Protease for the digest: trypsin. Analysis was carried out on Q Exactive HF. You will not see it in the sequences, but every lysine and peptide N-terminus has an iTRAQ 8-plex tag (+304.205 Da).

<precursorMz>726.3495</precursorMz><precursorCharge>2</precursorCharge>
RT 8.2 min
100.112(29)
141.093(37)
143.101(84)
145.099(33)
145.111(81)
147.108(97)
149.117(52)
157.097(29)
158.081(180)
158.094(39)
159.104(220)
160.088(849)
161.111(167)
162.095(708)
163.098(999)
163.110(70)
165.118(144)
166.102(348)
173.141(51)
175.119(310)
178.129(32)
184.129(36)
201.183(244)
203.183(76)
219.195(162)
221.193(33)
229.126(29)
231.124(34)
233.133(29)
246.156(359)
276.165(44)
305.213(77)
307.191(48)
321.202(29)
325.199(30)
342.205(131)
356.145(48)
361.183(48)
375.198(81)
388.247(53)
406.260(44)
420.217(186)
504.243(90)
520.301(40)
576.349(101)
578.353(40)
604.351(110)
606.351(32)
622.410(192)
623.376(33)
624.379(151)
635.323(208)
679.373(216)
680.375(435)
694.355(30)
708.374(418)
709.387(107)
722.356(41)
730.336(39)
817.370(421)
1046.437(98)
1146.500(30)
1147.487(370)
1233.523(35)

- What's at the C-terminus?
  Arginine [R].

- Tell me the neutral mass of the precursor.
  First m/z − 1.00728, then × 2: 1450.684 Da.

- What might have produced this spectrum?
  TNDSPEEEAR
P(correct): 99%

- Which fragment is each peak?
  158.094 [y1-NH3], 175.119 [y1], 229.126 [y2-NH3], 246.156 [y2], 305.213 [cleaved tag], 375.198 [y3], 406.260 [b1], 504.243 [y4], 520.301 [b2], 635.323 [b3], 722.356 [b4], 730.336 [y6], 817.370 [y7], 1046.437 [y9]

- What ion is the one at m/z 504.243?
  That peak, m/z 504.243, is y4: the last 4 residues (EEAR), charge 1+.

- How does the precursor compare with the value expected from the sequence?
  The deviation from the calculated m/z of 726.3494 is +0.1 ppm.

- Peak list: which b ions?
  b1, b2, b3 and b4.

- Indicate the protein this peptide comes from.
  small monomeric GTPase (A0A3Q1EM19), residues 2 to 11.